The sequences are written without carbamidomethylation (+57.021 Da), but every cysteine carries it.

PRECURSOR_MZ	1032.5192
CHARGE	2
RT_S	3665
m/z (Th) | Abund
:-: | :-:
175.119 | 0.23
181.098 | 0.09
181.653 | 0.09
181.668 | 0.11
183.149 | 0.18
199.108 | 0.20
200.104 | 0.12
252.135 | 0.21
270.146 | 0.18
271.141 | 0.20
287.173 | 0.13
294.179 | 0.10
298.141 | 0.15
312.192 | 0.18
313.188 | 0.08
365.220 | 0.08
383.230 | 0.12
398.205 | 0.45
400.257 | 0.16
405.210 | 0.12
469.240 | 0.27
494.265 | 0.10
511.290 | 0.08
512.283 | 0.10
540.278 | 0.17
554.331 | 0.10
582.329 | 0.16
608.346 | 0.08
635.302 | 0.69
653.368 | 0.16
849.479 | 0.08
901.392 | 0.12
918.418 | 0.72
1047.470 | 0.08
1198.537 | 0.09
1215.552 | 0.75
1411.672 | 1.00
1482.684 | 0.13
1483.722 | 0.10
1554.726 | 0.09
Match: LPTAQAAPVPAEPADTETER
Chance of being right: 0.99
Competing matches: none found
Mods: none; Theoretical neutral mass: 2063.0171 Da; Precursor error: +3.3 ppm; Cleavages seen: 11 of 19; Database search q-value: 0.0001
Ion assignments: 175.119 y(1), 181.098 internal-PT-H2O, 183.149 a(2), 199.108 internal-PT, 200.104 internal-AQ, 252.135 internal-PTA-H2O, 270.146 internal-PTA, 271.141 internal-AQA, 294.179 b(3)-H2O, 298.141 internal-PAE, 312.192 b(3), 365.220 b(4)-H2O, 383.230 b(4), 398.205 internal-PTAQ, 405.210 y(3), 469.240 internal-PTAQA, 494.265 b(5)-NH3, 511.290 b(5), 540.278 internal-PTAQAA, 554.331 a(6), 582.329 b(6), 635.302 y(5), 653.368 b(7), 849.479 b(9), 901.392 y(8)-NH3, 918.418 y(8), 1047.470 y(9), 1198.537 y(11)-NH3, 1215.552 y(11), 1411.672 y(13)

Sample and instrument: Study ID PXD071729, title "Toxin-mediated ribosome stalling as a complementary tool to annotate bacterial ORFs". Biological source: Mycobacterium tuberculosis H37Rv. Digestion enzyme: trypsin. These spectra were measured on Orbitrap Eclipse.